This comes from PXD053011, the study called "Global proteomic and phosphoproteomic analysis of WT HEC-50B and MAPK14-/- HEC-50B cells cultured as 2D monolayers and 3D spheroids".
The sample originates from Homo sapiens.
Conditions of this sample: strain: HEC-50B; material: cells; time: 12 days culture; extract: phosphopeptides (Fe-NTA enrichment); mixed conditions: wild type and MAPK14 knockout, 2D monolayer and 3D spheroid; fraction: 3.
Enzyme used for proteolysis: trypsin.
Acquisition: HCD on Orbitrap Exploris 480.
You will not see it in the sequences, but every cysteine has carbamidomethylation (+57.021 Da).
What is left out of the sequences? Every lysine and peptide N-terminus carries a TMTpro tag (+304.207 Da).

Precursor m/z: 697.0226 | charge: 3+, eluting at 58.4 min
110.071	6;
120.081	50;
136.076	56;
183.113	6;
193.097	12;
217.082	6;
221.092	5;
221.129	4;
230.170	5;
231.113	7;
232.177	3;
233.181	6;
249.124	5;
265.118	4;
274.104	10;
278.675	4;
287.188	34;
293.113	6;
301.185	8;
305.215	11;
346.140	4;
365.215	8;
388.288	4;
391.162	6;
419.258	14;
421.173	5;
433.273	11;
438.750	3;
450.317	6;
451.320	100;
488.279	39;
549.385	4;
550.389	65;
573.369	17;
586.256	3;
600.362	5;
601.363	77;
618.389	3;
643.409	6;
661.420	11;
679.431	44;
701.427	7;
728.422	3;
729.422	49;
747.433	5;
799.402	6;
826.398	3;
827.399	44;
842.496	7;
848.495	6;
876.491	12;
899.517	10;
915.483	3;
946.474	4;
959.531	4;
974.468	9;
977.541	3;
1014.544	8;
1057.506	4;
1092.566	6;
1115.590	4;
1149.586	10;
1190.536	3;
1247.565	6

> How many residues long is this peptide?
Number of residues: 12.

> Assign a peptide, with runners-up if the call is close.
NS(+79.97)IQFTDGYEVK
Chance of being right: 0.99

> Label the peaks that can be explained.
* 120.081 = F immonium
* 136.076 = Y immonium
* 193.097 = internal GY-CO
* 217.082 = internal TD
* 221.092 = internal GY
* 221.129 = internal FT-CO
* 231.113 = internal FT-H2O
* 249.124 = internal FT
* 265.118 = internal YE-CO
* 274.104 = internal TDG
* 293.113 = internal YE
* 305.215 = whole tag
* 419.258 = b1
* 421.173 = internal FTDG
* 451.320 = y1
* 488.279 = b2-H3PO4
* 550.389 = y2
* 586.256 = b2
* 601.363 = b3-H3PO4
* 661.420 = y3-H2O
* 679.431 = y3
* 729.422 = b4-H3PO4
* 799.402 = a4
* 827.399 = b4
* 842.496 = y4
* 876.491 = b5-H3PO4
* 899.517 = y5
* 946.474 = a5
* 974.468 = b5
* 977.541 = b6-H3PO4
* 1014.544 = y6
* 1057.506 = b6-H2O
* 1092.566 = b7-H3PO4
* 1115.590 = y7
* 1149.586 = b8-H3PO4
* 1190.536 = b7
* 1247.565 = b8

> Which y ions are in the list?
y1, y2, y3, y4, y5, y6 and y7.

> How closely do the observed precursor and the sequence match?
Against the calculated m/z of 697.0215, the error is +1.6 ppm.